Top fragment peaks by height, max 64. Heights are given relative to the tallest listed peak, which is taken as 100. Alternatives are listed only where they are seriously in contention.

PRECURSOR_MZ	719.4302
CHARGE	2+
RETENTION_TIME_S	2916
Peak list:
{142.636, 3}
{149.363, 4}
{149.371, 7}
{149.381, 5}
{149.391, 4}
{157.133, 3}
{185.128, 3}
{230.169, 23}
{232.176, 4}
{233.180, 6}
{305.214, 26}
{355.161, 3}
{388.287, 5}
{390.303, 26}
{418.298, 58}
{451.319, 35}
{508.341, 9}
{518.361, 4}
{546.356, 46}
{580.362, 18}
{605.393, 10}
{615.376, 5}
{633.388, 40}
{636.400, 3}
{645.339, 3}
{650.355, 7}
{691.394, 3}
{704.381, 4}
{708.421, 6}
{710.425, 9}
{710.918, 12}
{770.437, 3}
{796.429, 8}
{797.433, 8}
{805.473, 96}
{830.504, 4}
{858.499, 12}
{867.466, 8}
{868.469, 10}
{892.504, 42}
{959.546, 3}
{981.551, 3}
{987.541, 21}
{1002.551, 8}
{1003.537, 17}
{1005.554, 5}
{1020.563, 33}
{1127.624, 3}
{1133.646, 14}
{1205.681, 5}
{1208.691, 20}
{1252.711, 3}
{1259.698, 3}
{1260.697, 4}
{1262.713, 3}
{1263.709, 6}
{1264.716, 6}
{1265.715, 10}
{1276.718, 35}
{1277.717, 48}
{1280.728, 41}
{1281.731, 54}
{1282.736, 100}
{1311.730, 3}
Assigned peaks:
ion	m/z
y4	805.473
b1	418.298
b2	546.356
y5	892.504
b3	633.388
y1	451.319
y6	1020.563
cleaved tag	305.214
a1	390.303
b6	987.541
y2	580.362
y6-NH3	1003.537
prec-NH3^2+	710.918
b5	858.499
a3	605.393
prec-H2O^2+	710.425
y6-H2O	1002.551
y3	708.421
b3-H2O	615.376
a2	518.361
a5	830.504
a6	959.546
y3-NH3	691.394
int PQE	355.161
Top candidate: (tmtpro)-IQSPQEK(tmtpro), 0.99
Modified residues: a TMTpro tag on the N-terminus and a TMTpro tag on K7 | Elemental formula: C51[13C]14H110N12[15N]4O19 | Precursor mass error: -1.8 ppm | Intensity explained: 52% | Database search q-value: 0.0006 | From protein: ADP-ribosylation factor-binding protein GGA2 (GGA2, Q9UJY4) | Precursor neutral mass: 1436.846 Da

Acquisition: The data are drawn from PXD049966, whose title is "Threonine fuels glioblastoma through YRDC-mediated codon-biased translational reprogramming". Organism of origin: Homo sapiens. Proteins were cut into peptides with trypsin. Which instrument and fragmentation? Orbitrap Fusion Lumos and HCD.